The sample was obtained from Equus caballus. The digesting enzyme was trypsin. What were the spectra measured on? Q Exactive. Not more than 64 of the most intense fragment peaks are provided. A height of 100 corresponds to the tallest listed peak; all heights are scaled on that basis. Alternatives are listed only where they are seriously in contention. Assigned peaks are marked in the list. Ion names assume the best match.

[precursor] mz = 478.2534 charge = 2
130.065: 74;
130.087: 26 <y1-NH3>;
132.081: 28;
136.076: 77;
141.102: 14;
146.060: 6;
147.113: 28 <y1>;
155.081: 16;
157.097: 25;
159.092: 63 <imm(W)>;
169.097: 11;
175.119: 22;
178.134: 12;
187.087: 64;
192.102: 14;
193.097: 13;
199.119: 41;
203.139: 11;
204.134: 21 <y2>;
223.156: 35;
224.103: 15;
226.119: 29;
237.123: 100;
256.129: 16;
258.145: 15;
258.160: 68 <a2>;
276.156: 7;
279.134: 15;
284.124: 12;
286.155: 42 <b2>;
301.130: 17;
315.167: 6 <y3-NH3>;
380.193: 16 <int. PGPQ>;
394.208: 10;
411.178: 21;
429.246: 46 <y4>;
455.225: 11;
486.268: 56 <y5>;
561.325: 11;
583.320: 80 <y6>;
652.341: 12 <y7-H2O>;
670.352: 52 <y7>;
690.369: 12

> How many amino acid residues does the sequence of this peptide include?
9 residues in total.

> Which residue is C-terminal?
Lysine (K)

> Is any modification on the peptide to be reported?
No, there is none to report.

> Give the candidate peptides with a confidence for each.
1. VWSPGPQGK - 99%

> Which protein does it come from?
HHIP like 2 (HHIPL2, F6TAH8), residues 693 to 701.

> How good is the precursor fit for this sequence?
Theoretical m/z = 478.2534, thus error = -0.1 ppm.

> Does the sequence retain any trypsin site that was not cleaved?
None.

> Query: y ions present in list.
y1, y2, y4, y5, y6 and y7.